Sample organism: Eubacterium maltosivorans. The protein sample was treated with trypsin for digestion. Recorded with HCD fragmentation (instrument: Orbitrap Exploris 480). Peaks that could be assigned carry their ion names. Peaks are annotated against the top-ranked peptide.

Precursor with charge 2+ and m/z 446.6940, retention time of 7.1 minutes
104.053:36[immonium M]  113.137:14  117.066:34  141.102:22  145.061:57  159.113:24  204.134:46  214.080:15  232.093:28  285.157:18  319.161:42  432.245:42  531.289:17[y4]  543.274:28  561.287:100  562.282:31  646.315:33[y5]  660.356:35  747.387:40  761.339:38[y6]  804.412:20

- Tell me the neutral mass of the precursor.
  The calculation (m/z − 1.00728) × 2 returns 891.373 Da.

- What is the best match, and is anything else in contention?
  1) MDDLNER (98%)
Probable second peptide in the scan: SGSVEIDGK, charge 2, m/z 446.22; its peaks: 145.06 b2 | 204.13 y2 | 232.09 b3 | 319.16 y3 | 432.25 y4 | 561.29 y5 | 660.36 y6 | 747.39 y7 | 804.41 y8